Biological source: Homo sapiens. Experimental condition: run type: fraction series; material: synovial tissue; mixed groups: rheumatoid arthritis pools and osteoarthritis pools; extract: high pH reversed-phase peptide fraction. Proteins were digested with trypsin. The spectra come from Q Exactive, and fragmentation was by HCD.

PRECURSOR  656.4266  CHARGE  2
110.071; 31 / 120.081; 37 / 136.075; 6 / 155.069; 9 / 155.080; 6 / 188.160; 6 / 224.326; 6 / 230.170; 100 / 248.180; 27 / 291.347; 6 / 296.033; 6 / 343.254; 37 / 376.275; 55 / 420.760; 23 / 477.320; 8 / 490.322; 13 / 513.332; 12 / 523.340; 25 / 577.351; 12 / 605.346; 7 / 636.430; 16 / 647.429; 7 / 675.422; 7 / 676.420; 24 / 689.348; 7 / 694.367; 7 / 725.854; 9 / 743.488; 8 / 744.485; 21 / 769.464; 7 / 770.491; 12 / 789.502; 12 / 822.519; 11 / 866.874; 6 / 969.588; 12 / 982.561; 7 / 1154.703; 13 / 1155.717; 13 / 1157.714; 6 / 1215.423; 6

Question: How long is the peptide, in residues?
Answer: The peptide has 7 residues.

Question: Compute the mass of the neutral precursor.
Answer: The m/z less the proton mass (1.00728), all multiplied by 2, is 1310.839 Da.

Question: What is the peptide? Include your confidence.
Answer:
  (tmt)-LFSVIFK(tmt) (99%)

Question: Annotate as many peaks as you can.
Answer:
376.275	y1 +K(tmt)
523.340	y2 +F
636.430	y3 +I
822.519	y5 +SV
969.588	y6 +F
343.254	b1 +(tmt)-L
490.322	b2 +F
577.351	b3 +S
676.420	b4 +V
789.502	b5 +I
647.429	prec-H2O^2
120.081	imm. F
230.170	tag ion

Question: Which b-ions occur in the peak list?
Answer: b1, b2, b3, b4 and b5.